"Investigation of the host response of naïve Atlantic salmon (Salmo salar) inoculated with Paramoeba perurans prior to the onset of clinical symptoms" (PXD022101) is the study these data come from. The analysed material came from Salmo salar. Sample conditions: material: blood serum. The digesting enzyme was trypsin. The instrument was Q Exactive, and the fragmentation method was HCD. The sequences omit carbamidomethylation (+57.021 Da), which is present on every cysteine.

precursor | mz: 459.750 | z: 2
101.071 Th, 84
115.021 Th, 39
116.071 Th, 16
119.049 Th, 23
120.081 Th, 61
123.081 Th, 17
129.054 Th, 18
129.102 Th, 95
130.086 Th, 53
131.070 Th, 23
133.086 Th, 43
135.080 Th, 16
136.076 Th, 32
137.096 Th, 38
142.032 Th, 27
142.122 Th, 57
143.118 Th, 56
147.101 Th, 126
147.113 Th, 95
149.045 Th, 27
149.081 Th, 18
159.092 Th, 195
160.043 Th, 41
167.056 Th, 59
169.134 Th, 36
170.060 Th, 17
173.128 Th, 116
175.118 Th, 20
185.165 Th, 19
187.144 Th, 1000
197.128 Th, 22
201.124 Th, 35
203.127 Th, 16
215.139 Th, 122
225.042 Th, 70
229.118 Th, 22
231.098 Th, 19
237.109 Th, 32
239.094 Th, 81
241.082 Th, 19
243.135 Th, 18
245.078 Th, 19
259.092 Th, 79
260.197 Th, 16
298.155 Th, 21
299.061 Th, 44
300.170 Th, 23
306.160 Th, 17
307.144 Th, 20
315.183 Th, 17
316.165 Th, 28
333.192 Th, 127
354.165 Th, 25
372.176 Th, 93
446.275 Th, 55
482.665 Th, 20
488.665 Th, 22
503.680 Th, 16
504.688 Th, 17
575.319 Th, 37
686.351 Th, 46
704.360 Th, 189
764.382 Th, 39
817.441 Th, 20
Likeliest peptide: TIEELWK
How sure: 0.99
Molecular formula: C43H67N9O13 | Theoretical neutral mass: 917.4858 Da | Bond coverage: 6 of 6 | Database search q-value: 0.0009 | Neutral mass: 917.485 Da
Ions assigned: y1-H2O at 129.102; y1-NH3 at 130.086; y1 at 147.113; W immonium at 159.092; a2 at 187.144; b2-H2O at 197.128; b2 at 215.139; internal-EE-CO at 231.098; internal-EE-H2O at 241.082; internal-IE at 243.135; internal-EE at 259.092; internal-LW at 300.170; y2-H2O at 315.183; y2-NH3 at 316.165; y2 at 333.192; internal-IEE-H2O at 354.165; internal-IEE at 372.176; y3 at 446.275; y4 at 575.319; y5-H2O at 686.351; y5 at 704.360; y6 at 817.441